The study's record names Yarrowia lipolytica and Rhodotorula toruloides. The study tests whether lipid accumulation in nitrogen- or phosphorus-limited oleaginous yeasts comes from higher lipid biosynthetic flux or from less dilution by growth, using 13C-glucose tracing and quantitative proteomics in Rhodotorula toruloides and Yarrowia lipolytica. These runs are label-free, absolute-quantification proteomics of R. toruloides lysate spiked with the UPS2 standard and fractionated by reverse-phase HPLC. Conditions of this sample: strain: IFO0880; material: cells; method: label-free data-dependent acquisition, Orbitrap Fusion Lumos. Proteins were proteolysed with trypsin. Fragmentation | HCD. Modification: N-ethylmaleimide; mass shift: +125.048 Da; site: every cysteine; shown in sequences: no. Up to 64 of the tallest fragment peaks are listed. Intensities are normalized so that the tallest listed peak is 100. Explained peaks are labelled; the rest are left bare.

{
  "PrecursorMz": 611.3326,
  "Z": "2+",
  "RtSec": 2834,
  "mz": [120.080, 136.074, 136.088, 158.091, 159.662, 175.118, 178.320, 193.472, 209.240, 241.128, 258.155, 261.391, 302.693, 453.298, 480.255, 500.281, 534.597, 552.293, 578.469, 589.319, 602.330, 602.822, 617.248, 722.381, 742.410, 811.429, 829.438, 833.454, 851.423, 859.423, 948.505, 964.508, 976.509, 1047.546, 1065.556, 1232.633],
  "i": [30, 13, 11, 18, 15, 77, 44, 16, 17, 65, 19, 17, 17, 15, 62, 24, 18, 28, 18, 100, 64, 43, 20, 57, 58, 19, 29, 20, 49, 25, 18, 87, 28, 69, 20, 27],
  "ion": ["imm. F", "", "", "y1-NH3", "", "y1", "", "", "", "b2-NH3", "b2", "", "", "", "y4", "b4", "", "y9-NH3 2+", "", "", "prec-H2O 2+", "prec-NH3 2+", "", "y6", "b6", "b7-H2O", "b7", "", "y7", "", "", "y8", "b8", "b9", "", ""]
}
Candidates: {"TRIELESFAR": "high"}
Modifications: none
Molecular formula: C53H88N16O17
Theoretical neutral mass: 1220.6513 Da
Share of listed intensity explained: 66%
Bonds covered: 7 of 9
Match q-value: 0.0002
Precursor neutral mass: 1220.651 Da